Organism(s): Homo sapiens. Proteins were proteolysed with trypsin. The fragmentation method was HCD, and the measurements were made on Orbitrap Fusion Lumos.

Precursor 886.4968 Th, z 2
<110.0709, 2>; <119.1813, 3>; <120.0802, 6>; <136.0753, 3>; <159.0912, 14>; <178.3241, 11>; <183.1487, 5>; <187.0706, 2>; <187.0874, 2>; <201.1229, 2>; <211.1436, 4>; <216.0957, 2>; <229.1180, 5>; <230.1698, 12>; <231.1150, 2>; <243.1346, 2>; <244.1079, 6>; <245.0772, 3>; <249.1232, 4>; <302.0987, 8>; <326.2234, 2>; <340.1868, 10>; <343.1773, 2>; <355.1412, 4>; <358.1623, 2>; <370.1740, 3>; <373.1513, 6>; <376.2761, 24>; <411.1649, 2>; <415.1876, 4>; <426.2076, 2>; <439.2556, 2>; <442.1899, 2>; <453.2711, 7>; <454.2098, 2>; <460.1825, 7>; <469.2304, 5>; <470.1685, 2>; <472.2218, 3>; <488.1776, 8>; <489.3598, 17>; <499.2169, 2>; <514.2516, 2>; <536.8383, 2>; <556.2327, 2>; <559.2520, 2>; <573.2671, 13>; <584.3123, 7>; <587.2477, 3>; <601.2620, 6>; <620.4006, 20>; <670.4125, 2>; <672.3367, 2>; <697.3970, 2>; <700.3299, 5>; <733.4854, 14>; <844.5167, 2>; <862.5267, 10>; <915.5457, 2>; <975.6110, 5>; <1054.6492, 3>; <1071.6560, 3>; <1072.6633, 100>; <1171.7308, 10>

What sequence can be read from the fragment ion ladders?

The precursor has m/z 886.4968 and charge 2+, which gives a neutral mass of 1770.979 Da.

y series (read from the C-terminus; start 19.018, water plus a proton):
y1 376.2761: +357.2583 = K(+229.16)
y2 489.3598: +113.0837 = L/I
y3 620.4006: +131.0408 = M
y4 733.4854: +113.0848 = L/I
y5 862.5267: +129.0413 = E
y6 975.6110: +113.0843 = L/I
y7 1072.6633: +97.0523 = P
y8 1171.7308: +99.0675 = V
Interval from the last y ion to the full peptide (MH+): 600.26 = a gap of unknown composition

b series, read from the N-terminus, beginning at a proton (1.007):
b2 229.1180: +228.1107 = perhaps D + L/I, or E + V, or M + P (order unknown)
b3 358.1623: +129.0443 = E
b5 601.2620: +243.0997 = perhaps D + Q, or E + N, or G + W (order unknown)
b6 700.3299: +99.0679 = V

That gives [228.1107]E[243.0997]VPLELMLK[TMT6plex]; these steps do not settle the rest. Read L as L or I.

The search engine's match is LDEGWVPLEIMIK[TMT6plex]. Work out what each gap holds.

LD accounts for the 228.1107 gap (calc. 228.111).
GW accounts for the 243.0997 gap (calc. 243.101).
Total: 1770.979 Da calculated, 1770.979 Da from the precursor.

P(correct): 99%
Labelled peaks:
- y7, 1072.6633
- y1, 376.2761
- y3, 620.4006
- y2, 489.3598
- W immonium, 159.0912
- y4, 733.4854
- a5, 573.2671
- cleaved tag, 230.1698
- int(PLE), 340.1868
- y5, 862.5267
- y8, 1171.7308
- int(DEG), 302.0987
- int(DEGW), 488.1776
- int(PLEI), 453.2711
- int(PLEIM), 584.3123
- int(GW), 244.1079
- int(EGW), 373.1513
- b5, 601.2620
- b6, 700.3299
- y6, 975.6110
- b2, 229.1180
- int(PL-CO), 183.1487
- int(EGW-H2O), 355.1412
- int(PL), 211.1436
- int(DE), 245.0772
- int(EGWV), 472.2218
- y7-H2O, 1054.6492
- a2, 201.1229
- a6, 672.3367
- int(GWV), 343.1773
- int(EG), 187.0706
- int(LE), 243.1346
- int(VPLE), 439.2556
- y7^2, 536.8383
- y5-H2O, 844.5167
- int(PLEIMI), 697.3970
- b3, 358.1623